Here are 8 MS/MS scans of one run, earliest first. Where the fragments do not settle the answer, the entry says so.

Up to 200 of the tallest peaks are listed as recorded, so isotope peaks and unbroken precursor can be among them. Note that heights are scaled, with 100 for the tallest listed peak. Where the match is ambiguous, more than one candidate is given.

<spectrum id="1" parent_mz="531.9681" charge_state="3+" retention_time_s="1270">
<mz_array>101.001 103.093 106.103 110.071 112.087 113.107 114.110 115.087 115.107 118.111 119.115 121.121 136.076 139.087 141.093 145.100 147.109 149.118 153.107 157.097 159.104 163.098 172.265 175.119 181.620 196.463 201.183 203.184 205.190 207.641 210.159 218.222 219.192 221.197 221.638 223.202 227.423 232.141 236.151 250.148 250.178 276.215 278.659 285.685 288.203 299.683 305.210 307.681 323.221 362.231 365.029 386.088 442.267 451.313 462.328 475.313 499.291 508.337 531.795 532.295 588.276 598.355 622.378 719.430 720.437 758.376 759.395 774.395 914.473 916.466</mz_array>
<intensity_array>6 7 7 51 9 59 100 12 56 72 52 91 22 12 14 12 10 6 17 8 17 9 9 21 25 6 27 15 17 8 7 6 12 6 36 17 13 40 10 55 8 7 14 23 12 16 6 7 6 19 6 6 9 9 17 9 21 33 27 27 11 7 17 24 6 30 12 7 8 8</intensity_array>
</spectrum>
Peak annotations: none made
Candidate peptides: unknown

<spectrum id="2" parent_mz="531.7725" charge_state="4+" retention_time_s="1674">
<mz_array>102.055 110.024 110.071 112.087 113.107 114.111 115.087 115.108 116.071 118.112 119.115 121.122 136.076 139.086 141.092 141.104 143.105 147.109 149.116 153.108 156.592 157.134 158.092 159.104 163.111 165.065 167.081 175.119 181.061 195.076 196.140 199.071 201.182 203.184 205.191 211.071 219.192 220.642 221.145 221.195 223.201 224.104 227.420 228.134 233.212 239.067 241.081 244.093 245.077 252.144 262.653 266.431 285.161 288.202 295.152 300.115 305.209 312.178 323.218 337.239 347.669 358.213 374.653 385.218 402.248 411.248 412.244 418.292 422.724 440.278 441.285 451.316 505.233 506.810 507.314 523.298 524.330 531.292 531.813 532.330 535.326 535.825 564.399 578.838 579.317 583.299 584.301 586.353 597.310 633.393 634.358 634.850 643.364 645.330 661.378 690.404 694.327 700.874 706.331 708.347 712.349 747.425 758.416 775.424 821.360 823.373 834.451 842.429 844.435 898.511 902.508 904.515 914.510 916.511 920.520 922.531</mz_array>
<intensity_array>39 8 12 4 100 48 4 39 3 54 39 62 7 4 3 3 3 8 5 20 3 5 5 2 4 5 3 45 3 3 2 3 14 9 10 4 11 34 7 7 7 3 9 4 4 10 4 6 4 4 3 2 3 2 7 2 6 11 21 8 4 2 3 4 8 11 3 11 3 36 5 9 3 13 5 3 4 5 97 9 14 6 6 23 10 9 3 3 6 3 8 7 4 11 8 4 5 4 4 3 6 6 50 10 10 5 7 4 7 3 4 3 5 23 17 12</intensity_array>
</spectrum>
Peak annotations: none made
Candidate peptides: unidentified

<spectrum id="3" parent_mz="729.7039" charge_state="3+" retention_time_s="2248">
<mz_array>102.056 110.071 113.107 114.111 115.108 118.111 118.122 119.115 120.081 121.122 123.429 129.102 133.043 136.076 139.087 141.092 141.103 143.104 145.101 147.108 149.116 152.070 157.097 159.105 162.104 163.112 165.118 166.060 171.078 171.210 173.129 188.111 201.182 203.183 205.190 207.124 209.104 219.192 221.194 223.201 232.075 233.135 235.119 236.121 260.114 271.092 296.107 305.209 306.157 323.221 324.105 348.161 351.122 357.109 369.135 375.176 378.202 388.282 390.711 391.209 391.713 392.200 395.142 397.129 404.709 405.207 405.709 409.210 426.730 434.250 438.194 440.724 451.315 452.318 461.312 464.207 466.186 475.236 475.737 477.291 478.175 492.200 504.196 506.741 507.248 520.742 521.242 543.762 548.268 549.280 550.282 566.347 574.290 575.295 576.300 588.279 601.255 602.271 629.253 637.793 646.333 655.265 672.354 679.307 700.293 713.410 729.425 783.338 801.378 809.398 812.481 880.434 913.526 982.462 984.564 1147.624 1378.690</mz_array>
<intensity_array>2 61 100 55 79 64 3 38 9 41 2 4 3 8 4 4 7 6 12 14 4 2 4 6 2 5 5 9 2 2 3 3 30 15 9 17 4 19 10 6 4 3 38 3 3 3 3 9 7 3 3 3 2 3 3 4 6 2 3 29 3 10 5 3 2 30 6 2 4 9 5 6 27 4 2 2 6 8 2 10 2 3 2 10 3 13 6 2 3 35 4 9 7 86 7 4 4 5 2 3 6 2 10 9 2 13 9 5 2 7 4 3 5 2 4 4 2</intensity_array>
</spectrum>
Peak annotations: none made
Candidate peptides: unknown

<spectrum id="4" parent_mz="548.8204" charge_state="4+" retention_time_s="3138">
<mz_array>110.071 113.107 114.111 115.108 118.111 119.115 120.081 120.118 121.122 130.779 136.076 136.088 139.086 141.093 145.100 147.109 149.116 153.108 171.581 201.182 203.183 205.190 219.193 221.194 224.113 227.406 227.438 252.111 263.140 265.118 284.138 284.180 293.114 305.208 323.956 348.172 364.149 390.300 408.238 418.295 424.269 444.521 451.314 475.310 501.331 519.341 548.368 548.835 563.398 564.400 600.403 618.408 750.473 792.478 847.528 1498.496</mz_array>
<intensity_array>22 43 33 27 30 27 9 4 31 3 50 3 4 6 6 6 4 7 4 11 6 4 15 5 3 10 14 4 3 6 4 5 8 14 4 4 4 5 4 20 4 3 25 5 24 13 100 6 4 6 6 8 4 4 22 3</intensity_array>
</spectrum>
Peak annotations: 451.314 y1 +K[iTRAQ8plex], 564.400 y2 +L, 750.473 y3 +W, 847.528 y4 +P, 424.269 y4++, 418.295 b1 +[iTRAQ8plex]-I, 519.341 b2 +T, 618.408 b3 +V, 501.331 b2-H2O, 600.403 b3-H2O, 390.300 a1, 284.138 int PW, 364.149 int YEA, 110.071 imm(H), 136.076 imm(Y), 305.208 cleaved tag, 113.107 tag reporter, 114.111 tag reporter, 115.108 tag reporter, 118.111 tag reporter, 119.115 tag reporter, 120.118 tag reporter, 121.122 tag reporter
Candidate peptides:
  [iTRAQ8plex]-ITVYEALNHPWLK[iTRAQ8plex] - good
Bond coverage: 7 of 12
Protein: Peripheral plasma membrane protein CASK (CASK, A0A452EQX2)
Position in protein: 265-277
Residues whose order the peaks leave open: Y4-H9

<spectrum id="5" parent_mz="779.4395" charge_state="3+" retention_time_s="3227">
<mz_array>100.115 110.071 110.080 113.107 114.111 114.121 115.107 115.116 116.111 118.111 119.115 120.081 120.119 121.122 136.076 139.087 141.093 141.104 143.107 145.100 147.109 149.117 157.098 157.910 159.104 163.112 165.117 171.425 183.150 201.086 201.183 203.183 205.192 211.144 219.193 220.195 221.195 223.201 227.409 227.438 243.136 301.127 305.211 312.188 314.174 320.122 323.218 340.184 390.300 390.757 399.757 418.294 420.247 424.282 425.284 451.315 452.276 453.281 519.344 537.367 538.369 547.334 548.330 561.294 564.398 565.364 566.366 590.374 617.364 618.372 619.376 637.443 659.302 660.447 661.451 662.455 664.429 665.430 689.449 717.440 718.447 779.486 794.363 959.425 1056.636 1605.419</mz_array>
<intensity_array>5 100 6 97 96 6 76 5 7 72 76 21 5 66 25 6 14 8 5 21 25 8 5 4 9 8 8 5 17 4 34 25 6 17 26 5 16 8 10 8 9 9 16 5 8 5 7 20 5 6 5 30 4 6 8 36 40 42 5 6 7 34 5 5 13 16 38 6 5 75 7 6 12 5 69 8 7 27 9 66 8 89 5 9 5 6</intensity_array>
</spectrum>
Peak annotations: 451.315 y1 +K[iTRAQ8plex], 564.398 y2 +L, 661.451 y3 +P, 399.757 y4++ +H, 418.294 b1 +[iTRAQ8plex]-L, 547.334 b2 +E, 618.372 b3 +A, 717.440 b4 +V, 390.300 a1, 519.344 a2, 590.374 a3, 689.449 a4, 183.150 int PL-CO, 201.086 int EA, 211.144 int PL, 301.127 int YH, 320.122 int FGD, 340.184 int PLE, 659.302 int PLEFGD, 110.071 imm(H), 136.076 imm(Y), 305.211 cleaved tag, 113.107 tag reporter, 114.111 tag reporter, 114.121 tag reporter, 115.107 tag reporter, 115.116 tag reporter, 116.111 tag reporter, 118.111 tag reporter, 119.115 tag reporter, 120.119 tag reporter, 121.122 tag reporter, 619.376 b3 isotope, 662.455 y3 isotope, 718.447 b4 isotope
Candidate peptides:
  [iTRAQ8plex]-LEAVPLEFGDYHPLK[iTRAQ8plex] - firm
Bond coverage: 8 of 14
Protein: VPS35 endosomal protein-sorting factor-like (VPS35L, A0A8C2SHM3)
Position in protein: 22-36
Residues whose order the peaks leave open: P5-Y11

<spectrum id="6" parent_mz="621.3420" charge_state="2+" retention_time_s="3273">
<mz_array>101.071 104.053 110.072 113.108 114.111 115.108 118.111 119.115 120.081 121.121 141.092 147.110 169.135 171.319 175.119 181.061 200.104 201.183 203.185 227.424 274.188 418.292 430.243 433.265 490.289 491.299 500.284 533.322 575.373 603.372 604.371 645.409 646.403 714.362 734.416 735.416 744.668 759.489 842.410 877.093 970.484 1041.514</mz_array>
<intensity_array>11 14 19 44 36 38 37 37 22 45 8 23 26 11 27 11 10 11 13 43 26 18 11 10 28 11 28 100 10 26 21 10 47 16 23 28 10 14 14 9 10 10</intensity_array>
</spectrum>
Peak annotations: none made
Candidate peptides: unassigned

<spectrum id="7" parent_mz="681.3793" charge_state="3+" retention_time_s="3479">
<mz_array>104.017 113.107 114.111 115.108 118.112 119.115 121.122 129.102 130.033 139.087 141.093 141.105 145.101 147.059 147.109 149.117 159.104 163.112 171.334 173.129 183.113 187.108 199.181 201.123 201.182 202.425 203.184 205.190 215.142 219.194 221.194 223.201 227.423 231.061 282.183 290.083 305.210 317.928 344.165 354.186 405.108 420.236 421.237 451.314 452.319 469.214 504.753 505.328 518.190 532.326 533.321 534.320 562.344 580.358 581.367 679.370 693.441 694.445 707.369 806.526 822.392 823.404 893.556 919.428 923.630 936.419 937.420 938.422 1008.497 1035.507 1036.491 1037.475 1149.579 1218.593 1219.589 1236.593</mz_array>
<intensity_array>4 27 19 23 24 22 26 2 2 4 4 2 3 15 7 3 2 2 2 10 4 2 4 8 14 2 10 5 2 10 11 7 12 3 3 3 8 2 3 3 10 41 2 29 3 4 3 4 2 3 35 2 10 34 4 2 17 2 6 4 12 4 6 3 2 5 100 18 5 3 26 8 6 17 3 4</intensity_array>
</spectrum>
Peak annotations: none made
Candidate peptides: no confident match

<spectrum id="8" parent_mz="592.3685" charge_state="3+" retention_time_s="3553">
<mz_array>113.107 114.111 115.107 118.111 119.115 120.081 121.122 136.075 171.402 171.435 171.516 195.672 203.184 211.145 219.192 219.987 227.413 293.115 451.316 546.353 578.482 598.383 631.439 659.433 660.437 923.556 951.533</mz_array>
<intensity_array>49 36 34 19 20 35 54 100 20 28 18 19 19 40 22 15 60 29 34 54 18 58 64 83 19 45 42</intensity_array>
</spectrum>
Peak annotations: none made
Candidate peptides: no reliable match

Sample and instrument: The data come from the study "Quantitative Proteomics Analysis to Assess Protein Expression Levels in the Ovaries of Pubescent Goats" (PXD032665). organism=Capra hircus. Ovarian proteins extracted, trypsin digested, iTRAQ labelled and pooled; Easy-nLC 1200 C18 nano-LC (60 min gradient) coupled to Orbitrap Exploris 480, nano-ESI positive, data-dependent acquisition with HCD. Peptides were produced with trypsin as the protease.